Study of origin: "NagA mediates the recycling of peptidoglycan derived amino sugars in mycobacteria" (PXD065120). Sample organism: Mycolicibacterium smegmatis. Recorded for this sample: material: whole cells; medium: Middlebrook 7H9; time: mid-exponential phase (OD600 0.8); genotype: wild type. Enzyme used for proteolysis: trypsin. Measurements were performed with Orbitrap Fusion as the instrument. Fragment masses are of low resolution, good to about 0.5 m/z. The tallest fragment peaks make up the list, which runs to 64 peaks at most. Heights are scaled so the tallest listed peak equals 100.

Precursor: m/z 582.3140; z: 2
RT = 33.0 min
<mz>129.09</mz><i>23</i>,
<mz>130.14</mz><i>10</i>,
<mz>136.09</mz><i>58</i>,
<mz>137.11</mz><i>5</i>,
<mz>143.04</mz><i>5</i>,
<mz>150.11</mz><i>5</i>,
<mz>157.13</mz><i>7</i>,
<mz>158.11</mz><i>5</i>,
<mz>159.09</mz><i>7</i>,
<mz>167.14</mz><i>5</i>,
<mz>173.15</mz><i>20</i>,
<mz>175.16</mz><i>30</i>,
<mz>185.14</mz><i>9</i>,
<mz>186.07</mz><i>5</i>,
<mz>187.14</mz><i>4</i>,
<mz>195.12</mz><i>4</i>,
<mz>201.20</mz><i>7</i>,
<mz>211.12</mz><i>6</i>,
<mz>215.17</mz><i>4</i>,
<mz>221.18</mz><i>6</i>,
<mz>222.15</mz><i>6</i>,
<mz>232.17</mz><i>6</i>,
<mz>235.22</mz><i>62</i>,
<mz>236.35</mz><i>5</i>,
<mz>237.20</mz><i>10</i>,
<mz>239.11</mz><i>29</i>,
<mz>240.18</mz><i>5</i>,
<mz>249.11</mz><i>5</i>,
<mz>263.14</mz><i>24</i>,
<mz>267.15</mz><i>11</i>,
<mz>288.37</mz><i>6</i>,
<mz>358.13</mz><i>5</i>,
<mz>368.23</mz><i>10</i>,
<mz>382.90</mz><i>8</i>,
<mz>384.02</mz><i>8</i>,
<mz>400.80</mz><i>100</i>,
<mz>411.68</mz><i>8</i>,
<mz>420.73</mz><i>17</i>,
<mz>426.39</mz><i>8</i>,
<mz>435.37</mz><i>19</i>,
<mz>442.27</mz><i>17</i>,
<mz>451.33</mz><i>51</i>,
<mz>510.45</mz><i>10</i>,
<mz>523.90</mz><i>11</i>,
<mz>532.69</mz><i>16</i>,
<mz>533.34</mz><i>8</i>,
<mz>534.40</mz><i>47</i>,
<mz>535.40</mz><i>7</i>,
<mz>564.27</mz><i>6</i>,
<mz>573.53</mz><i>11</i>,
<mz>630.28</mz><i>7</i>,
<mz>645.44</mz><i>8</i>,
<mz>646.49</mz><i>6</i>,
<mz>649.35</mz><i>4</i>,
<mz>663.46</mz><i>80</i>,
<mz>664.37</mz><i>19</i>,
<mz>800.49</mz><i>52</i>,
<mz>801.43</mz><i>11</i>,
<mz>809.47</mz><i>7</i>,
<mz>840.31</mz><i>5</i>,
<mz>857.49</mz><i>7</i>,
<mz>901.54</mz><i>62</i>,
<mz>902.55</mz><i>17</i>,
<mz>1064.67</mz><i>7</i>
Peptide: VYTHEVFIR
Estimated probability: 99%
Modifications: none
Theoretical neutral mass: 1162.6135 Da
Precursor mass error: -0.0 ppm
Intensity explained: 69%
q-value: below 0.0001
Residues the ladder does not order: none
Peak assignments: 175.16 y1+; 288.37 y2+; 435.37 y3+; 534.40 y4+; 663.46 y5+; 800.49 y6+; 400.80 y6++; 901.54 y7+; 451.33 y7++; 1064.67 y8+; 532.69 y8++; 263.14 b2+; 630.28 b5+; 157.13 y1-H2O+; 645.44 y5-H2O+; 442.27 y7-H2O++; 523.90 y8-H2O++; 235.22 a2+; 573.53 p-H2O++; 136.09 immonium Y; 535.40 y4+ M+1; 664.37 y5+ M+1; 801.43 y6+ M+1; 902.55 y7+ M+1